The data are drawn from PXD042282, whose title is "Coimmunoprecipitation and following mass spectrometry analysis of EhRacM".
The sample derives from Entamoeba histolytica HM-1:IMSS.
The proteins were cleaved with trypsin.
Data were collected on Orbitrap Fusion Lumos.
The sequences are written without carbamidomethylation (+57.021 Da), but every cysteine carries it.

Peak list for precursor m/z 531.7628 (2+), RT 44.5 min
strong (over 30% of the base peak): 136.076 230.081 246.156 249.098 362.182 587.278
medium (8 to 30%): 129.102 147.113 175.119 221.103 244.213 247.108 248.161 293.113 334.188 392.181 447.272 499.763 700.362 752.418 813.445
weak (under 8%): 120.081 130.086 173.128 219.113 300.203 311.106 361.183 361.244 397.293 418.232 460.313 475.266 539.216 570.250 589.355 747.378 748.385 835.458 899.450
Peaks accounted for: 136.076: immonium Y | 752.418: y6+ | 248.161: y2+ | 147.113: y1+ | 129.102: y1-H2O+ | 392.181: int YEV | 247.108: b2-CH4SO+ | 499.763: precursor-CH4SO++ | 311.106: b2+ | 835.458: y7-CH4SO+ | 130.086: y1-NH3+ | 899.450: y7+ | 361.244: y3+ | 460.313: y4+ | 589.355: y5+ | 539.216: b4-CH4SO+
Peptide call: YM[Oxidation]YEVITK
Confidence: 99%
Chemical formula: C49H75N9O15S
Theoretical neutral mass: 1061.5103 Da
Mass error: +0.7 ppm
Backbone bonds with an ion: 7 of 7
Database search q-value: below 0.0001
Neutral mass: 1061.511 Da
Stretches of unproven order: none